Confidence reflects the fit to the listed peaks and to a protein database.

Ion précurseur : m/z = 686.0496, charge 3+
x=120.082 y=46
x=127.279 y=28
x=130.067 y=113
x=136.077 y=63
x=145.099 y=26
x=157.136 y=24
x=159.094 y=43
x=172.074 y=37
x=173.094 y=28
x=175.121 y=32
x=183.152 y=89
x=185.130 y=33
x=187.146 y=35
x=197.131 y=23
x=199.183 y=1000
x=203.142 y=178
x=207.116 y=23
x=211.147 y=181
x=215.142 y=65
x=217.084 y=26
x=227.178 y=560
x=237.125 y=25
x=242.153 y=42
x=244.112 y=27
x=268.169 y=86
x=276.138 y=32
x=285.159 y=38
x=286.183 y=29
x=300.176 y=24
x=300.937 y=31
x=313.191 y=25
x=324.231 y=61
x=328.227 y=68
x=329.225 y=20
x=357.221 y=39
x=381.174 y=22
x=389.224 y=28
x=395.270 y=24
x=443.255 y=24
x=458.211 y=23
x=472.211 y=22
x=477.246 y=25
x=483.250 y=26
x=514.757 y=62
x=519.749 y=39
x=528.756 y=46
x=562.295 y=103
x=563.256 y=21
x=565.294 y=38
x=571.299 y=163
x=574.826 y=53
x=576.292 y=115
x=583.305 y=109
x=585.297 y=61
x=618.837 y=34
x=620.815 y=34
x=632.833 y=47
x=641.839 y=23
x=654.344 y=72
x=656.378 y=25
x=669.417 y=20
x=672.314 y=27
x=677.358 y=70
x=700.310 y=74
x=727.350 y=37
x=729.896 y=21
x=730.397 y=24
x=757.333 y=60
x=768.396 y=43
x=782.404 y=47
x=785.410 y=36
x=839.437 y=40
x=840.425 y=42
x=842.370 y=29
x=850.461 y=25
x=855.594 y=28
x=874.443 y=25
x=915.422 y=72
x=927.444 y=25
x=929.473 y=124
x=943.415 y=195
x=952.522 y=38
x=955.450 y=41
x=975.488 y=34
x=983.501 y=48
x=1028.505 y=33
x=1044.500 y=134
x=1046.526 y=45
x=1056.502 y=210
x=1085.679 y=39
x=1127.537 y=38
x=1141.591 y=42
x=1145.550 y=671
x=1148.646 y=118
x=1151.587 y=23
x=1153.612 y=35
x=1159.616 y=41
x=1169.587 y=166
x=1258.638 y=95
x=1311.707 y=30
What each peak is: y7 at 768.396; y8 +A at 839.437; y9 +L at 952.522; y11 +PV at 1148.646; y11 2+ at 574.826; y12 +Y at 1311.707; y13 2+ +F at 729.896; y15 2+ +LQ at 850.461; b2 +AT at 173.094; b3 +L at 286.183; b4 +A at 357.221; y14-NH3 2+ at 785.410; b3-H2O at 268.169; a2 at 145.099; a4 at 329.225; immonium F at 120.082; immonium Y at 136.077; y13 2+ 13C at 730.397
Candidate: ATLALQFYPVLAGSAYKDK
Reliability: good
Calculated monoisotopic mass: 2055.1041 Da
Mass error: +11.1 ppm
Neutral mass: 2055.127 Da
Apparently also in the isolation window: ILTDFQAHGWLA, 2+, precursor 686.36. Ions: y2 at 203.142; b2 at 227.178; b3 at 328.227; y3 at 389.224; b4 at 443.255; y5 at 583.305; y6 at 654.344; y7 at 782.404; y8 at 929.473; b9 at 983.501; y9 at 1044.500; y10 at 1145.550; b10 at 1169.587; y11 at 1258.638

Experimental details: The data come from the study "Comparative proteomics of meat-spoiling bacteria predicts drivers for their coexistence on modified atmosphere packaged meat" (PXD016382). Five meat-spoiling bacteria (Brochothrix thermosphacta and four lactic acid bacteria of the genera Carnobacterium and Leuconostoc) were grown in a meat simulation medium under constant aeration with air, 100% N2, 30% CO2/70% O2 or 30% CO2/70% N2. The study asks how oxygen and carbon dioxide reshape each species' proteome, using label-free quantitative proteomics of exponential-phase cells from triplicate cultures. Experimental condition: material: bacterial cells; medium: meat simulation medium; time: exponential growth phase. Protein cleavage by trypsin. The measurements used Q Exactive HF-X as the mass spectrometer and HCD for fragmentation.